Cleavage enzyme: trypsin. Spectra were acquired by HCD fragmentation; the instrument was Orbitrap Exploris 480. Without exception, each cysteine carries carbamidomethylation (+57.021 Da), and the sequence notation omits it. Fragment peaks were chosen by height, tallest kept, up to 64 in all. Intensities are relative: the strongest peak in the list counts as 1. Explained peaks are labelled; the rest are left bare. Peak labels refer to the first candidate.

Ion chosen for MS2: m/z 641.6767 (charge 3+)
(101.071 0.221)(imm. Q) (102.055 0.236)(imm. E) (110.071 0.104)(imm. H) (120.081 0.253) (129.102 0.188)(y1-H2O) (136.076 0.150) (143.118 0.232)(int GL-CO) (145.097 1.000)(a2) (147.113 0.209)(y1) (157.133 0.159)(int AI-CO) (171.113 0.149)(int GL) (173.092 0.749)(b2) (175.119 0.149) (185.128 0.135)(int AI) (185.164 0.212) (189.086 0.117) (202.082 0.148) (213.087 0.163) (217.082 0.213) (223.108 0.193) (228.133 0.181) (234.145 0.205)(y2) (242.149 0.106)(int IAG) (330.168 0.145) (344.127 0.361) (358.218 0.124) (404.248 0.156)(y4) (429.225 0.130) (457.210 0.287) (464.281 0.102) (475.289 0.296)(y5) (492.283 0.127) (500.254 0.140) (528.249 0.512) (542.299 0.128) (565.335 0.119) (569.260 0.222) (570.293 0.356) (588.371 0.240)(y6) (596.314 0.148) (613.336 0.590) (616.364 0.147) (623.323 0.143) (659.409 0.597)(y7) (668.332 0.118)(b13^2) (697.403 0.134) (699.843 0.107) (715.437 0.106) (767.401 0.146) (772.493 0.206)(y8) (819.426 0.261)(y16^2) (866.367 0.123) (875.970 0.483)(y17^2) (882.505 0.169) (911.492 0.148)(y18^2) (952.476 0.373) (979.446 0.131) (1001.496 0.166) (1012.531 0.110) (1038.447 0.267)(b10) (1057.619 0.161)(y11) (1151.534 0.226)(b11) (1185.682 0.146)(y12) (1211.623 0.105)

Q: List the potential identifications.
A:
1) TAIDEAHQGDIIAIAGLSK, 0.99

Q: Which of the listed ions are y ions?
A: y1, y2, y4, y5, y6, y7, y8, y11, y12, y16, y17 and y18.

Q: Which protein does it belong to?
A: Large ribosomal subunit assembly factor BipA (typA, Q1MAP6, Rhizobium johnstonii), residues 262 to 280; number of other genes with the same peptide: 2.

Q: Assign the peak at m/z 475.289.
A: The peak at m/z 475.289 is assigned to y5, which represents the last 5 residues (AGLSK), charge 1+.

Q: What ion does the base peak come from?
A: The annotation at m/z 145.097 is a2, which stands for the first 2 residues (TA), charge 1+, minus CO.